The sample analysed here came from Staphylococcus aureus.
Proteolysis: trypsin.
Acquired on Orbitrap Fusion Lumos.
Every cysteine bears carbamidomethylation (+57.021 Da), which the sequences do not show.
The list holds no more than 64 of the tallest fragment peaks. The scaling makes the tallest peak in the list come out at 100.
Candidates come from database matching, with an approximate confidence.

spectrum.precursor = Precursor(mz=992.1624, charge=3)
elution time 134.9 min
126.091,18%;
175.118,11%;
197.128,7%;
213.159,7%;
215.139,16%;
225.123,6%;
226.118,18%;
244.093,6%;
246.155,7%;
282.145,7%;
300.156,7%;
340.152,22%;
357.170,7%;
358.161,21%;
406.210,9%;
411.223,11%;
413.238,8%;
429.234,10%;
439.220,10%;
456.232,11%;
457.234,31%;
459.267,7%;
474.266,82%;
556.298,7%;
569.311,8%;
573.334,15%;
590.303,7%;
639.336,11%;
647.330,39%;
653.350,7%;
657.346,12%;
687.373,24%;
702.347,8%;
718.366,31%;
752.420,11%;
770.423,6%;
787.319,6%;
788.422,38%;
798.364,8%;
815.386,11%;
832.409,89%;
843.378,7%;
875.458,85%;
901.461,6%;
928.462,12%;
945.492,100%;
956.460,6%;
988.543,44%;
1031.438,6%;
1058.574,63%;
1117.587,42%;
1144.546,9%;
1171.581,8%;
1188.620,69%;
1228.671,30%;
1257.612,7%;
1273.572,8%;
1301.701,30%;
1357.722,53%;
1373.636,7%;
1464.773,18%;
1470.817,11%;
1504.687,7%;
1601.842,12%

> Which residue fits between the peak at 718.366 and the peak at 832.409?
Observed difference: 114.043. Matching residue: asparagine (N). Residue mass: 114.043.

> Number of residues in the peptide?
27 amino acid residues.

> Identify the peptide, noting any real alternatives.
- IVCTIGPASESEEMIEK(+42.01)LINAGMNVAR | 90%

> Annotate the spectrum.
{"imm K(ac)-NH3": 126.091, "y1": 175.118, "b2": 213.159, "internal GPA": 226.118, "y2": 246.155, "internal IEK(+42.01)": 413.238, "b4-H2O": 456.232, "y4": 459.267, "b5-H2O": 569.311, "y5": 590.303, "y6": 647.330, "y7": 718.366, "y8-NH3": 815.386, "y8": 832.409, "y9-NH3": 928.462, "y9": 945.492, "y10": 1058.574, "y11": 1228.671, "y12": 1357.722, "b13": 1373.636, "y13": 1470.817, "y14": 1601.842}

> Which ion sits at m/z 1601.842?
m/z 1601.842 = y14; the last 14 residues (MIEKLINAGMNVAR), charge 1+.

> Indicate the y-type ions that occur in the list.
y1, y2, y4, y5, y6, y7, y8, y9, y10, y11, y12, y13 and y14.